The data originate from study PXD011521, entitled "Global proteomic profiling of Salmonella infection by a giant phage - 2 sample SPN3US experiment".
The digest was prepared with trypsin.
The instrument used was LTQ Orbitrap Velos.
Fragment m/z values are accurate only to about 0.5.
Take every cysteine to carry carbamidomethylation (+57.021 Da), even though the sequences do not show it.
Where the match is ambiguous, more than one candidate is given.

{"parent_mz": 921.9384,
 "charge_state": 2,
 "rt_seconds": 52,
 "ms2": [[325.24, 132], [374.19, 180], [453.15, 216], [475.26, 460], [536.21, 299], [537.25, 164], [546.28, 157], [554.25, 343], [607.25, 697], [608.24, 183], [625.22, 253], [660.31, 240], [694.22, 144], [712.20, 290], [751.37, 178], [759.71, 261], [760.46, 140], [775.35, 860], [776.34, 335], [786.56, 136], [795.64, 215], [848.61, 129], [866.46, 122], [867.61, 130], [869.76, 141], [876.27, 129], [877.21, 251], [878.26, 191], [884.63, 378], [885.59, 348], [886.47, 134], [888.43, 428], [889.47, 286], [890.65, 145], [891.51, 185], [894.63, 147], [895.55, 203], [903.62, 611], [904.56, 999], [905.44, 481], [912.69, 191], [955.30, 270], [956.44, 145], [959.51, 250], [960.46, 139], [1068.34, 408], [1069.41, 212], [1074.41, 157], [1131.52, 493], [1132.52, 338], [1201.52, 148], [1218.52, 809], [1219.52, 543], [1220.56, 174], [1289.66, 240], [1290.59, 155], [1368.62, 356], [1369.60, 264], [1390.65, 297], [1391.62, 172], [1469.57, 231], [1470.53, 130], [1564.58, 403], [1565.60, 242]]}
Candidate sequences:
- (-17.03)-QAAAQTASGDALDNATLNK [0.99]
Modified residues: cyclisation to pyroglutamate on the N-terminus; Formula: C75H123N23O31; Mass error: -7.2 ppm; Matched intensity: 63%; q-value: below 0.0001
Matched peaks:
ion	m/z
b4	325.24
y3	374.19
b5	453.15
y4	475.26
b6-H2O	536.21
y5	546.28
b6	554.25
b7-H2O	607.25
b7	625.22
y6	660.31
b8-H2O	694.22
b8	712.20
y7	775.35
y7 13C	776.34
y16(2+)	795.64
y18(2+) or b10-H2O	866.46
y8	888.43
y8 13C	889.47
b11	955.30
b11 13C	956.44
y9	959.51
y9 13C	960.46
b12	1068.34
b12 13C	1069.41
y10	1074.41
y11	1131.52
y11 13C	1132.52
y12-NH3	1201.52
y12	1218.52
y12 13C	1219.52
y13	1289.66
y13 13C	1290.59
b15	1368.62
b15 13C	1369.60
y14	1390.65
y14 13C	1391.62
b16	1469.57
b16 13C	1470.53